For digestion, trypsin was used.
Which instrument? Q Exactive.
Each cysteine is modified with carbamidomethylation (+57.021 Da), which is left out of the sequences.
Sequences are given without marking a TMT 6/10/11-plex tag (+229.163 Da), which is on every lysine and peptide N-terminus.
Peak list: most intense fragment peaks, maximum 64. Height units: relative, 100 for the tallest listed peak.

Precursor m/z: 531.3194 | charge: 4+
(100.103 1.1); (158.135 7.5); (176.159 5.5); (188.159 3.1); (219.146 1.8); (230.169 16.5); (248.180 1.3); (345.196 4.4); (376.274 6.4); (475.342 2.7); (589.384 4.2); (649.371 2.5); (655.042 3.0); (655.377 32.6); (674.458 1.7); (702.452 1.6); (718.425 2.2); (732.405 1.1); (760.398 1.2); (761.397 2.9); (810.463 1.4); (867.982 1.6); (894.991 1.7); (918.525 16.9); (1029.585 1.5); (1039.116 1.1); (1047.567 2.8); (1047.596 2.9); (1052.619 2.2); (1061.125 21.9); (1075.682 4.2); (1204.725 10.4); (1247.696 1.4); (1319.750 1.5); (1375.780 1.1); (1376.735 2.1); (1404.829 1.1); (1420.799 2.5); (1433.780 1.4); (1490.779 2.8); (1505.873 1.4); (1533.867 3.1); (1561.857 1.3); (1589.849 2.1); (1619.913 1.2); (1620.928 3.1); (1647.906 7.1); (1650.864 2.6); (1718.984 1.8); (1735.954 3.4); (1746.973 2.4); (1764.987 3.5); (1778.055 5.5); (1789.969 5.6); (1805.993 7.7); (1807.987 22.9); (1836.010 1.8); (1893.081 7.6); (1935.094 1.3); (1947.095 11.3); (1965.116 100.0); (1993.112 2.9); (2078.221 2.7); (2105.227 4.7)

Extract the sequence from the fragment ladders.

With m/z 531.3194 and charge 4+, the precursor has a neutral mass of 2121.248 Da.

The y ions, taken from the C-terminus, build up from water plus a proton (19.018):
y1 376.274: +357.256 = K(+229.16)
y2 475.342: +99.068 = V
y3 589.384: +114.042 = N
y4 718.425: +129.041 = E
y5 1075.682: +357.257 = K(+229.16)
y6 1204.725: +129.043 = E
y7 1319.750: +115.025 = D
y8 1420.799: +101.049 = T
y9 1778.055: +357.256 = K(+229.16)
From the final y ion to the whole peptide (MH+): 344.20 = D with the terminal +229.16

Start at 1.007 (a proton) and follow the b series from the N-terminus:
b1 345.196: +344.189 = D with the terminal +229.16
b2 702.452: +357.256 = K(+229.16)
b4 918.525: +216.073 = a gap that may be D + T, or E + S (this step gives no order)
b5 1047.567: +129.042 = E
b6 1404.829: +357.262 = K(+229.16)
b7 1533.867: +129.038 = E
b8 1647.906: +114.039 = N
b9 1746.973: +99.067 = V
From the end of the b ladder to the whole peptide (MH+, less water): 357.27 = K(+229.16)

The matching sequence is DKTDEKENVK, which has a calculated mass of 2121.245 Da.

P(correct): 99%
Annotated peaks: 376.27 is y1 | 475.34 is y2 | 589.38 is y3 | 718.43 is y4 | 1075.68 is y5 | 1204.73 is y6 | 1319.75 is y7 | 1420.80 is y8 | 1778.06 is y9 | 345.20 is b1 | 702.45 is b2 | 918.53 is b4 | 1047.57 is b5 | 1404.83 is b6 | 1533.87 is b7 | 1647.91 is b8 | 1746.97 is b9 | 674.46 is a2 | 1505.87 is a7 | 1619.91 is a8 | 1718.98 is a9 | 230.17 is intact tag